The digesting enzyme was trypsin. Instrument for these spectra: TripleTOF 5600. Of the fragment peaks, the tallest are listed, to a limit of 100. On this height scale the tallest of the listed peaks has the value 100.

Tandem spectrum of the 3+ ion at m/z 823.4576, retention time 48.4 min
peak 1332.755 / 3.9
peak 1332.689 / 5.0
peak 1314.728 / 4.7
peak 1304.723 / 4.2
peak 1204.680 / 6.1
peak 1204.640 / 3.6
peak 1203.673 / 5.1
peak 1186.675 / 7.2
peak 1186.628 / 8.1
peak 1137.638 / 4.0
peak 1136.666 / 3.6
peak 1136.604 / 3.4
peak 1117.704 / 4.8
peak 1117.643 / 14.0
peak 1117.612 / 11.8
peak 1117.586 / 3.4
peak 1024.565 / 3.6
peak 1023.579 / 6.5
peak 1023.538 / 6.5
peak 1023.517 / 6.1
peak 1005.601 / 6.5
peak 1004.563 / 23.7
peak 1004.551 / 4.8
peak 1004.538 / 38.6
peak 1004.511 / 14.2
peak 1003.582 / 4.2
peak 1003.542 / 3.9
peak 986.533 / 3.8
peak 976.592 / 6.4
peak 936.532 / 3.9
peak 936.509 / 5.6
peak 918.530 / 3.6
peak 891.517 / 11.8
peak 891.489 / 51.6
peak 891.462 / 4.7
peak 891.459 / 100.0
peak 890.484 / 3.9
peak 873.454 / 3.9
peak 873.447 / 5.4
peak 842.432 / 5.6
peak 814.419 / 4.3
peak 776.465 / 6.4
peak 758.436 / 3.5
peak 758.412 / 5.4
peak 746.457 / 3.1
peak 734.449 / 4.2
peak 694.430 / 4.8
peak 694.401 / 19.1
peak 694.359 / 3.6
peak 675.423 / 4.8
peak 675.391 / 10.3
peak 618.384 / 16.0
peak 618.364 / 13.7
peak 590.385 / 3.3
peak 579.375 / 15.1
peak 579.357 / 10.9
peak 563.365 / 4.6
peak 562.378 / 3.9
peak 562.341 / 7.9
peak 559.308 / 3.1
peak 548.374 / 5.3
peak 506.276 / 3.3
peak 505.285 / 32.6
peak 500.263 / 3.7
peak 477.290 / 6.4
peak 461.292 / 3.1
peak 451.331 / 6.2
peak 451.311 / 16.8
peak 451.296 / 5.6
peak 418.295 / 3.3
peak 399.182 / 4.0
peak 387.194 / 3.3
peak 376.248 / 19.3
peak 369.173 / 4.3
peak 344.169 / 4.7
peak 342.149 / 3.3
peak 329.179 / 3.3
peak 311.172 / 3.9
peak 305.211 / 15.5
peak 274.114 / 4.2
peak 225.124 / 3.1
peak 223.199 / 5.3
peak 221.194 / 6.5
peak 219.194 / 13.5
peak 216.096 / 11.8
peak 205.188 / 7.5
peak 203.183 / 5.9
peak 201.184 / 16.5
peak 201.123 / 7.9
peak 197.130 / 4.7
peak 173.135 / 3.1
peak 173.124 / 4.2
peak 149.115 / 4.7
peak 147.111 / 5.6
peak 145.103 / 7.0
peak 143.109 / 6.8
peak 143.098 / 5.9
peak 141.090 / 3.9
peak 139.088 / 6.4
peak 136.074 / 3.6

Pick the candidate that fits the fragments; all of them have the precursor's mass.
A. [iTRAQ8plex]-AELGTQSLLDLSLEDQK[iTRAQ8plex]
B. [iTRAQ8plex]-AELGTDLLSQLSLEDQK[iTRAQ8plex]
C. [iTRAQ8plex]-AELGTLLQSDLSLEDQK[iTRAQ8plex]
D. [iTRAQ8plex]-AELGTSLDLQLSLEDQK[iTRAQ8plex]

B, i.e. [iTRAQ8plex]-AELGTDLLSQLSLEDQK[iTRAQ8plex]. Matching b and y ions: 11 for A, 15 for B, 11 for C and 12 for D.

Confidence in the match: 0.99
Labelled peaks:
305.211 tag ion
311.172 internal-LSQ-H2O
329.179 internal-LSQ
376.248 b1
451.311 y1
477.290 a2
505.285 b2
562.341 y2-NH3
579.375 y2
590.385 a3
618.384 b3
675.391 b4
694.401 y3
758.436 b5-H2O
873.454 b6-H2O
891.462 b6
918.530 y5-H2O
936.532 y5
986.533 b7-H2O
1004.551 b7
1023.579 y6
1117.643 b8
1136.666 y7
1186.675 b9-H2O
1204.680 b9
1314.728 b10-H2O
1332.755 b10